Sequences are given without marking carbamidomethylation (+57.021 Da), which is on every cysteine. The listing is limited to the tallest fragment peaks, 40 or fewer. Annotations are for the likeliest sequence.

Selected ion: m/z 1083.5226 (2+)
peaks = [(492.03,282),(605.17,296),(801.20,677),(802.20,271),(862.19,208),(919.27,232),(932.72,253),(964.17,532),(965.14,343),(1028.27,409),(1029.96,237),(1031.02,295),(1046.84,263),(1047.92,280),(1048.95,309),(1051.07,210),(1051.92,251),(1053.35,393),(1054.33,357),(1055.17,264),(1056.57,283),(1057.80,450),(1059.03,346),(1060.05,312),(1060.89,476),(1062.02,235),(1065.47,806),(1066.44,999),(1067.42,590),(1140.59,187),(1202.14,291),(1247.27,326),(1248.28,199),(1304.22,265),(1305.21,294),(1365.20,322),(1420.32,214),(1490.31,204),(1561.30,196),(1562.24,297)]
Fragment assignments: y4 492.03, y7 +PVI 801.20, y8 +Y 964.17, y11 +PGE 1247.27, y12 +G 1304.22, y14 +AD 1490.31, b9 862.19, b10 +G 919.27, b13 +PGE 1202.14, b14 +Y 1365.20, y5 or b6 605.17, b16 or y15 1561.30, y7 isotope 802.20, y8 isotope 965.14, y11 isotope 1248.28
Top candidate: DGYAVVAADGPGEYPVITESR - 0.90
Modifications: none
Chemical formula: C95H144N24O34
Theoretical neutral mass: 2165.0277 Da
Precursor mass error: +1.4 ppm
Explained intensity: 34%
Bond coverage: 6 of 20
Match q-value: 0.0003
Observed mass: 2165.031 Da
Stretches of unproven order: D1-A7, A8-D9, P11-E13, P15-I17, T18-R21

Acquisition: Digest: trypsin. Fragmentation by CID. Low-resolution MS/MS; allow 0.5 m/z on fragment masses.